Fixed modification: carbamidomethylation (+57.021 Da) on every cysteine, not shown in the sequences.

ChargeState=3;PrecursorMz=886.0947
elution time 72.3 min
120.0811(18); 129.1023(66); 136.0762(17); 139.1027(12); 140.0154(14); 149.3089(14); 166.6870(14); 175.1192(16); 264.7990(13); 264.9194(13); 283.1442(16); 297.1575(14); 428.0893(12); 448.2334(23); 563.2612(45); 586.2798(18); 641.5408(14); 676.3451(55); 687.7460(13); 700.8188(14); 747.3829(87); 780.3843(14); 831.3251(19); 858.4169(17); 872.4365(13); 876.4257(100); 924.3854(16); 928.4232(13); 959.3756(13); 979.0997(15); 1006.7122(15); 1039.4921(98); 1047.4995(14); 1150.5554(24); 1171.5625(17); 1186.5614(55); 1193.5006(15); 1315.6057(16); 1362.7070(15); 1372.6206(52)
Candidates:
  [Carbamyl]-ADKPETTKEQLGEFYEALDCLR: 0.90
  ADKPETTK[Carbamyl]EQLGEFYEALDCLR: 0.05
The fragments leave the site open.
Chemical formula: C114H178N30O41S
Calculated monoisotopic mass: 2655.2486 Da
Organism: Homo sapiens
Matched peaks, assuming the first: 876.4257 is y7, 1039.4921 is y8, 747.3829 is y6, 676.3451 is y5, 1186.5614 is y9, 1372.6206 is y11, 563.2612 is y4, 448.2334 is y3, 120.0811 is Imm-F, 586.2798 is b10++, 1171.5625 is b10, 136.0762 is Imm-Y, 858.4169 is y7-H2O, 1315.6057 is y10, 175.1192 is y1, 1047.4995 is b18++

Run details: The sample is from Homo sapiens. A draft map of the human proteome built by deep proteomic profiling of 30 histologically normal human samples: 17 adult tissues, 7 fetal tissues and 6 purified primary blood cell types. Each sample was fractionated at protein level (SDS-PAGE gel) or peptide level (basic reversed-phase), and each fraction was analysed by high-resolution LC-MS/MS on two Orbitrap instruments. Sample details: clinical group: histologically normal; time: adult; material: esophagus; extract: basic reversed-phase peptide fractionation; method: basic reversed-phase fractionation, LTQ Orbitrap Velos; fraction: 07. Peptides were fragmented with HCD.